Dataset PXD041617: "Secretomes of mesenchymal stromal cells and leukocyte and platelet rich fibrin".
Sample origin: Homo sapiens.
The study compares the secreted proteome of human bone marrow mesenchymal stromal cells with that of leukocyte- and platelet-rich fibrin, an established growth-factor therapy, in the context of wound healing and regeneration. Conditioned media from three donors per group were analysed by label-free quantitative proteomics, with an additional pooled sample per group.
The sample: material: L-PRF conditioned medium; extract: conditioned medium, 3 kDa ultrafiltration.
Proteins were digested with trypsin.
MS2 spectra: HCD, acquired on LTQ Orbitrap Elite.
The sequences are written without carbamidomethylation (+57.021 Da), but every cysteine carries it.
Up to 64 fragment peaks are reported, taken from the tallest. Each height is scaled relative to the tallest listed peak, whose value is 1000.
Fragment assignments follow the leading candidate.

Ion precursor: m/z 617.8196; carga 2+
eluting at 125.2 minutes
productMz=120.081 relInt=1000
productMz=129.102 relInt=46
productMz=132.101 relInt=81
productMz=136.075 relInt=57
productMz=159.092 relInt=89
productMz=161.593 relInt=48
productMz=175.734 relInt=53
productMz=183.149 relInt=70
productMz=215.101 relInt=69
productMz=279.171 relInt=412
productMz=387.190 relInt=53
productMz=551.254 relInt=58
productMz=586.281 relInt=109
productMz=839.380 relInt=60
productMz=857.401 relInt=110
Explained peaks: 132.101 = y1, 279.171 = y2, 586.281 = b6, 857.401 = b9, 839.380 = b9-H2O, 215.101 = int. VD, 387.190 = int. AVDT, 120.081 = imm F
Peptide matches:
#1 QAVDTAVDGVFI 85%
Mods: none
Theoretical neutral mass: 1233.6241 Da
Explained intensity: 82%
Bonds covered: 4 of 11
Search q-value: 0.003
Protein match: Inter-alpha-trypsin inhibitor heavy chain H1 (ITIH1, P19827)
Location: 42-53
Protein's organism: Homo sapiens
Observed mass: 1233.625 Da
Peptide ends: one end was not made by the enzyme
Order not shown by the fragments: Q1-A6, V7-G9